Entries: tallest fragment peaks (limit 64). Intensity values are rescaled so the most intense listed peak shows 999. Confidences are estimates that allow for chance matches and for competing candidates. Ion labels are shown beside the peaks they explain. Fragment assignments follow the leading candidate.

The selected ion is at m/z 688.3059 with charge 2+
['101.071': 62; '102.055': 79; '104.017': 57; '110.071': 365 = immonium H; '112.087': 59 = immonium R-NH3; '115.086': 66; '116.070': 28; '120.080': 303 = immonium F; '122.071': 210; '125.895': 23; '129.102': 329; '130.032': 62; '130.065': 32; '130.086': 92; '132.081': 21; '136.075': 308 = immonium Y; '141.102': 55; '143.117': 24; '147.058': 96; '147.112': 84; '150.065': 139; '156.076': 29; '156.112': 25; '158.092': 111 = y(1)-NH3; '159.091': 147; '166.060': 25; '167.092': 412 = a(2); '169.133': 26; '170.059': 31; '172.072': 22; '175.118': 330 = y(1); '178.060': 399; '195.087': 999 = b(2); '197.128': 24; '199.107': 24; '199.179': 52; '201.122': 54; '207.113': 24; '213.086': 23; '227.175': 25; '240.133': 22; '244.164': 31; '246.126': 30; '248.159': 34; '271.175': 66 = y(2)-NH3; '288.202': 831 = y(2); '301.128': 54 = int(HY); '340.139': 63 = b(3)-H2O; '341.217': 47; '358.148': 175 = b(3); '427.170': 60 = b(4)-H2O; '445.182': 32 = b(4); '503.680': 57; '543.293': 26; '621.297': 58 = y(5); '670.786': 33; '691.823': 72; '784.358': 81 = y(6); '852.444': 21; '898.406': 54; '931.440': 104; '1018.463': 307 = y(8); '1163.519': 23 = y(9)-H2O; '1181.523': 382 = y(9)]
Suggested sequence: GHYSFYSMDIR (0.99)
Elemental formula: C62H86N16O18S; Intensity explained: 63%; Bond coverage: 7 of 10; Taxon: Homo sapiens

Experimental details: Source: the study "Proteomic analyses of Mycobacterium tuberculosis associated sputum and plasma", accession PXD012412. The study covers Mycobacterium tuberculosis and Homo sapiens. Proteomic survey of sputum and blood plasma from people with active tuberculosis, latent tuberculosis and healthy individuals, aiming to find biomarkers that distinguish infection outcomes. Enzymatic digestion was performed using trypsin. Data were collected with HCD fragmentation on Q Exactive.